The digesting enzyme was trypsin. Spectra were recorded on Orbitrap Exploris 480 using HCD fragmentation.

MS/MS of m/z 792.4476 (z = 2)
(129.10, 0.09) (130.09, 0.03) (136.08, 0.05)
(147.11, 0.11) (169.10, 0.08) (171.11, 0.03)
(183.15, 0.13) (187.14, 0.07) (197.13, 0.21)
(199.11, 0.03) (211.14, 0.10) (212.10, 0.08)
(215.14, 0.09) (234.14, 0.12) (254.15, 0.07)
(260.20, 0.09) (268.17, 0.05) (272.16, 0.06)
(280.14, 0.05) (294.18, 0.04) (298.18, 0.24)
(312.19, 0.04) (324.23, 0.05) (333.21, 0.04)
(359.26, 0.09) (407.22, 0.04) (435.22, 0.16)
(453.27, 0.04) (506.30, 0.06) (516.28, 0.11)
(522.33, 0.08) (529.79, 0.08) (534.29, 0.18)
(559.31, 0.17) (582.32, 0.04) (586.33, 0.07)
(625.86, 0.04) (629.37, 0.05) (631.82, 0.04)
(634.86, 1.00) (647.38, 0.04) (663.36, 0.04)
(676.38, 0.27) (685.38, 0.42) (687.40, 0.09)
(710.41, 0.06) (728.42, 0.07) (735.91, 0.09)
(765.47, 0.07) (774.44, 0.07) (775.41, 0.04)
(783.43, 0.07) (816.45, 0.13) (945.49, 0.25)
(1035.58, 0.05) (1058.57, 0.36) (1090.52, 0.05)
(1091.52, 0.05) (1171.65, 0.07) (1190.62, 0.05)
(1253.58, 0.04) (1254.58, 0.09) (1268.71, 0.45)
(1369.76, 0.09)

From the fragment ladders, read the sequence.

Precursor neutral mass is 1582.881 Da (m/z 792.4476, charge state 2+).

Starting from water plus a proton (19.018), the y series reads from the C-terminus:
y1 147.11: +128.09 = K
y2 234.14: +87.03 = S
y3 333.21: +99.07 = V
y5 559.31: +226.10 = a mass that would fit E + P
y6 687.40: +128.09 = K
y7 816.45: +129.05 = E
y8 945.49: +129.04 = E
y9 1058.57: +113.08 = L/I
y10 1171.65: +113.08 = L/I
y11 1268.71: +97.06 = P
y12 1369.76: +101.05 = T
Whole peptide (MH+) minus the last y ion: 214.13 = a mass that would fit L/I + T

The steps fix {214.13}TPLLEEK{226.10}VSK, where a mass stands for residues that they leave open. Read L as L or I.

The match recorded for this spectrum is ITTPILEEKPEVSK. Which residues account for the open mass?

214.13 = IT (calculated 214.132)
226.10 = PE (calculated 226.095)
Calculated mass 1582.882 Da; observed 1582.881 Da.

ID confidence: 99%
Peak annotations: y1-H2O = 129.10; y1-NH3 = 130.09; y1 = 147.11; int TP-CO = 171.11; int PI-CO = 183.15; a2 = 187.14; b2-H2O = 197.13; int TP = 199.11; int PI = 211.14; b2 = 215.14; y2 = 234.14; int TPI-H2O = 294.18; b3-H2O = 298.18; int TPI = 312.19; int PIL = 324.23; y3 = 333.21; int PILE = 453.27; y9++ = 529.79; y5 = 559.31; int PILEE = 582.32; y10++ = 586.33; y11-H2O++ = 625.86; y11++ = 634.86; y12-H2O++ = 676.38; y12++ = 685.38; y6 = 687.40; int PILEEK = 710.41; y13++ = 735.91; y7 = 816.45; y8 = 945.49; y9 = 1058.57; y10 = 1171.65; y11 = 1268.71; y12 = 1369.76